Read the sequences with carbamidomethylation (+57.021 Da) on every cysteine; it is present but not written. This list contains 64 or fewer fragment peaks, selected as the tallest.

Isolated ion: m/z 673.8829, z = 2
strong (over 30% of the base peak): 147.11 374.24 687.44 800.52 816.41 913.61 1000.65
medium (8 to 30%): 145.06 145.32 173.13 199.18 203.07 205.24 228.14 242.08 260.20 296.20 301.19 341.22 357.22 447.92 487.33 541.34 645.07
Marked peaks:
145.06 → b2
147.11 → y1
203.07 → SD internal
228.14 → LN internal
242.08 → b3-18
260.20 → y2
341.22 → LLN internal
357.22 → y3-17
374.24 → y3
487.33 → y4
687.44 → y6
800.52 → y7
913.61 → y8
1000.65 → y9
Top candidate: GSDSSILSLLNLK (very high, 99%)
Mods: none | Theoretical neutral mass: 1345.7453 Da | Observed mass: 1345.751 Da | Stretches of unproven order: G1-S2, D3-S4, S8-L9

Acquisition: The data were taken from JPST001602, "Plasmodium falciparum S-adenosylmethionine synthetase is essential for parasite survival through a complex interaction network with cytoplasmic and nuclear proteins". Conditions of this sample: organism: Plasmodium falciparum; strain: NF54; extract: streptavidin pull-down of biotinylated proteins; method: nanoLC-MS/MS Orbitrap Exploris 480 DDA positive mode. Enzyme used for proteolysis: trypsin. Fragmentation was carried out by HCD.